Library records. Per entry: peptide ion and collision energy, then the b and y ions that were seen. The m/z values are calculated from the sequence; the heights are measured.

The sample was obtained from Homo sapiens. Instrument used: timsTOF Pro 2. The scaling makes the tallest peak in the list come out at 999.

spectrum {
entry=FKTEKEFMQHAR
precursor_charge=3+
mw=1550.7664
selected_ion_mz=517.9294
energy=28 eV
peak | mz | height | ion
----- | ----- | ----- | -----
1 | 383.21 | 338 | y3+
2 | 511.27 | 467 | y4+
3 | 523.76 | 709 | y8++
4 | 588.28 | 177 | y9++
5 | 638.81 | 741 | y10++
6 | 642.31 | 210 | y5+
7 | 763.40 | 354 | b6+
8 | 789.38 | 999 | y6+
}

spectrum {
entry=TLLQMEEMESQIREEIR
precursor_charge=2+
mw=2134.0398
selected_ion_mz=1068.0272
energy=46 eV
peak | mz | height | ion
----- | ----- | ----- | -----
1 | 417.25 | 999 | y3+
2 | 587.32 | 520 | b5+
3 | 845.41 | 718 | b7+
4 | 1290.65 | 352 | y10+
5 | 1589.77 | 366 | b13+
}

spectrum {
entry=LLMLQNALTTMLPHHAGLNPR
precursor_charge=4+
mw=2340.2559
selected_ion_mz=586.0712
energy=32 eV
peak | mz | height | ion
----- | ----- | ----- | -----
1 | 451.24 | 999 | y8++
2 | 499.30 | 799 | y4+
3 | 499.77 | 260 | y9++
4 | 556.31 | 220 | y10++
5 | 556.32 | 839 | y5+
6 | 621.83 | 240 | y11++
7 | 627.36 | 699 | y6+
8 | 722.88 | 559 | y13++
9 | 764.42 | 519 | y7+
10 | 784.44 | 500 | b7+
11 | 901.48 | 719 | y8+
12 | 998.53 | 459 | y9+
13 | 1111.61 | 719 | y10+
14 | 1444.75 | 539 | y13+
}

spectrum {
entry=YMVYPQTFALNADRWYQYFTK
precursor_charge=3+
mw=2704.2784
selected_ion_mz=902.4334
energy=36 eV
peak | mz | height | ion
----- | ----- | ----- | -----
1 | 248.16 | 207 | y2+
2 | 295.11 | 778 | b2+
3 | 394.18 | 640 | b3+
4 | 557.24 | 162 | b4+
5 | 558.29 | 69 | y4+
6 | 596.30 | 379 | y8++
7 | 746.35 | 49 | y11++
8 | 782.35 | 103 | b6+
9 | 849.41 | 138 | y6+
10 | 911.95 | 123 | y14++
11 | 928.94 | 271 | b15++
12 | 962.47 | 202 | y15++
13 | 1026.50 | 103 | y16++
14 | 1075.03 | 999 | y17++
15 | 1156.56 | 202 | y18++
16 | 1206.09 | 315 | y19++
17 | 1271.61 | 202 | y20++
18 | 1306.62 | 177 | y9+
}

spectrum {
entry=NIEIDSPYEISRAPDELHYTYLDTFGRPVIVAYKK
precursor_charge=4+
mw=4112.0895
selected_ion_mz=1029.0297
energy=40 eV
peak | mz | height | ion
----- | ----- | ----- | -----
1 | 357.18 | 228 | b3+
2 | 438.27 | 175 | y3+
3 | 470.26 | 981 | b4+
4 | 585.29 | 438 | b5+
5 | 672.32 | 175 | b6+
6 | 689.91 | 438 | y12++
7 | 747.43 | 999 | y13++
8 | 1017.56 | 210 | y17++
9 | 1040.50 | 175 | b18++
10 | 1207.15 | 754 | y20++
11 | 1261.59 | 614 | b11+
12 | 1313.19 | 456 | y22++
}

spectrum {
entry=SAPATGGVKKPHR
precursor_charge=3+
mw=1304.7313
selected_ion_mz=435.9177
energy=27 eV
peak | mz | height | ion
----- | ----- | ----- | -----
1 | 312.18 | 139 | y2+
2 | 327.17 | 696 | b4+
3 | 409.23 | 923 | y3+
4 | 439.77 | 126 | y8++
5 | 490.29 | 696 | y9++
6 | 525.81 | 468 | y10++
7 | 537.33 | 152 | y4+
8 | 574.34 | 341 | y11++
9 | 665.42 | 999 | y5+
10 | 821.51 | 316 | y7+
11 | 878.53 | 139 | y8+
}

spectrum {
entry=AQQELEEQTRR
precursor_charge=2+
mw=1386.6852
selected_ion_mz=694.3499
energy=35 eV
peak | mz | height | ion
----- | ----- | ----- | -----
1 | 331.22 | 396 | y2+
2 | 457.20 | 448 | b4+
3 | 560.33 | 379 | y4+
4 | 570.29 | 792 | b5+
5 | 689.37 | 844 | y5+
6 | 1188.60 | 999 | y9+
7 | 1213.58 | 172 | b10+
}

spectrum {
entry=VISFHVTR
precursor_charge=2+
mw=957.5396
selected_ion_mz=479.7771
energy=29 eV
peak | mz | height | ion
----- | ----- | ----- | -----
1 | 276.17 | 679 | y2+
2 | 375.24 | 333 | y3+
3 | 512.29 | 426 | y4+
4 | 659.36 | 466 | y5+
5 | 683.39 | 493 | b6+
6 | 746.39 | 999 | y6+
7 | 859.48 | 146 | y7+
}

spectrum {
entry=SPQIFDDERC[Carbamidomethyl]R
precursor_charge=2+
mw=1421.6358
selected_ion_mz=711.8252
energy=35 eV
peak | mz | height | ion
----- | ----- | ----- | -----
1 | 313.15 | 999 | b3+
2 | 335.15 | 736 | y2+
3 | 426.23 | 638 | b4+
4 | 491.25 | 347 | y3+
5 | 620.29 | 638 | y4+
6 | 688.33 | 874 | b6+
7 | 735.32 | 139 | y5+
8 | 1110.50 | 153 | y8+
}

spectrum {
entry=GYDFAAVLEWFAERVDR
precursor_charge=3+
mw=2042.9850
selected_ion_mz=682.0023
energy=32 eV
peak | mz | height | ion
----- | ----- | ----- | -----
1 | 221.09 | 504 | b2+
2 | 336.12 | 654 | b3+
3 | 539.78 | 327 | y8++
4 | 545.32 | 389 | y4+
5 | 554.22 | 88 | b5+
6 | 604.30 | 787 | y9++
7 | 625.26 | 212 | b6+
8 | 660.84 | 645 | y10++
9 | 710.37 | 389 | y11++
10 | 724.33 | 380 | b7+
11 | 745.89 | 999 | y12++
12 | 781.41 | 495 | y13++
13 | 854.94 | 663 | y14++
14 | 912.46 | 248 | y15++
}

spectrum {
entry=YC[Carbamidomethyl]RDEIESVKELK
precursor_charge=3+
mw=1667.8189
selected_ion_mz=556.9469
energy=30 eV
peak | mz | height | ion
----- | ----- | ----- | -----
1 | 260.20 | 509 | y2+
2 | 362.64 | 415 | b5++
3 | 517.33 | 434 | y4+
4 | 595.23 | 207 | b4+
5 | 616.40 | 283 | y5+
6 | 703.43 | 434 | y6+
7 | 705.32 | 396 | b11++
8 | 724.27 | 999 | b5+
9 | 837.36 | 189 | b6+
10 | 945.56 | 829 | y8+
11 | 966.40 | 603 | b7+
12 | 1053.43 | 189 | b8+
}

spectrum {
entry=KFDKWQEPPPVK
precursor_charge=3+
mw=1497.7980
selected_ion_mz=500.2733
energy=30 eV
peak | mz | height | ion
----- | ----- | ----- | -----
1 | 276.17 | 443 | b2+
2 | 343.23 | 374 | y3+
3 | 391.20 | 243 | b3+
4 | 440.29 | 400 | y4+
5 | 530.27 | 625 | b8++
6 | 537.34 | 999 | y5+
7 | 554.81 | 764 | y9++
8 | 578.79 | 235 | b9++
9 | 705.37 | 304 | b5+
10 | 833.43 | 182 | b6+
11 | 1059.53 | 87 | b8+
}

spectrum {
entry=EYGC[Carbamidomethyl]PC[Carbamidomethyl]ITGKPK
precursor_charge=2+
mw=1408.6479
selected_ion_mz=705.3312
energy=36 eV
peak | mz | height | ion
----- | ----- | ----- | -----
1 | 244.17 | 156 | y2+
2 | 293.11 | 640 | b2+
3 | 372.26 | 484 | y3+
4 | 429.28 | 812 | y4+
5 | 530.33 | 172 | y5+
6 | 643.41 | 421 | y6+
7 | 803.44 | 156 | y7+
8 | 900.50 | 921 | y8+
9 | 1117.55 | 999 | y10+
}

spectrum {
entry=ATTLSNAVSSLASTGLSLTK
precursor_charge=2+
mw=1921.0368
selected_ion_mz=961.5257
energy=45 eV
peak | mz | height | ion
----- | ----- | ----- | -----
1 | 248.16 | 319 | y2+
2 | 361.24 | 144 | y3+
3 | 387.22 | 134 | b4+
4 | 448.28 | 700 | y4+
5 | 474.26 | 360 | b5+
6 | 561.36 | 124 | y5+
7 | 588.30 | 443 | b6+
8 | 618.38 | 258 | y6+
9 | 659.34 | 381 | b7+
10 | 719.43 | 216 | y7+
11 | 758.40 | 227 | b8+
12 | 806.46 | 896 | y8+
13 | 845.44 | 113 | b9+
14 | 877.50 | 783 | y9+
15 | 932.47 | 227 | b10+
16 | 990.58 | 278 | y10+
17 | 1077.61 | 113 | y11+
18 | 1116.59 | 216 | b12+
19 | 1164.65 | 999 | y12+
20 | 1263.72 | 741 | y13+
21 | 1304.67 | 484 | b14+
22 | 1334.75 | 515 | y14+
23 | 1448.80 | 453 | y15+
24 | 1535.83 | 103 | y16+
25 | 1648.91 | 216 | y17+
26 | 1674.89 | 113 | b18+
}